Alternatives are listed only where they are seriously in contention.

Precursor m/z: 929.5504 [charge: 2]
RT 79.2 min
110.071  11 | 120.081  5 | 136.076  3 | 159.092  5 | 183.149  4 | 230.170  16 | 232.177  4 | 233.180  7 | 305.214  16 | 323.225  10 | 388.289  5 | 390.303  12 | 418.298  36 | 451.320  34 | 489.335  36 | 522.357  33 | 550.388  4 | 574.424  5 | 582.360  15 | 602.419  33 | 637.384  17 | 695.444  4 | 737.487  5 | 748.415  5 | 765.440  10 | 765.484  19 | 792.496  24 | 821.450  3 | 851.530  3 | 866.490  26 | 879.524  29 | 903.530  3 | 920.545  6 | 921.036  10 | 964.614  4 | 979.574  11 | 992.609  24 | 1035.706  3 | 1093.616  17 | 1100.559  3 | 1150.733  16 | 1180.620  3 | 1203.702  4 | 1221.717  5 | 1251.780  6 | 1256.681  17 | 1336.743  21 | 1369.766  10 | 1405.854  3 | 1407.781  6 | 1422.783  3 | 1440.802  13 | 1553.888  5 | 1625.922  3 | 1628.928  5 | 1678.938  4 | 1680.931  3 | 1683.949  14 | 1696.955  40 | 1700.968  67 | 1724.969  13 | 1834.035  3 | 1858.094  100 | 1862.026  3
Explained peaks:
1858.09: parent
418.30: b1
489.34: b2
451.32: y1
522.36: y2
602.42: b3
879.52: b5
866.49: y5
992.61: b6
1336.74: b9
765.48: b4
1093.62: y7
1256.68: y8
637.38: y3
305.21: tag ion
1440.80: y10
390.30: a1
979.57: y6
921.04: parent-NH3(2+)
765.44: y4
1369.77: y9
1407.78: b10
920.55: parent-H2O(2+)
1221.72: b8
737.49: a4
574.42: a3
748.42: y4-NH3
964.61: a6
1203.70: b8-H2O
851.53: a5
1422.78: y10-H2O
136.08: Y immonium
Putative IDs:
1. (tmtpro)-LALYNLTQDAK(tmtpro) (confidence 0.99)
Monoisotopic mass: 1857.0857 Da
Precursor error: +0.3 ppm
Bond coverage: 10 of 10
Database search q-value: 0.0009
Source protein: Glutathione S-transferase LANCL1 (Lancl1, Q9QX69)
Measured neutral mass: 1857.086 Da
Residues the ladder does not order: none

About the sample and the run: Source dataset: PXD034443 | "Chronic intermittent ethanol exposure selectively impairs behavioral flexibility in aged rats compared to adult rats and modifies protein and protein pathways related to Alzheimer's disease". Sample species: Rattus norvegicus. Digestion protease: trypsin. Mass spectrometer: Q Exactive HF.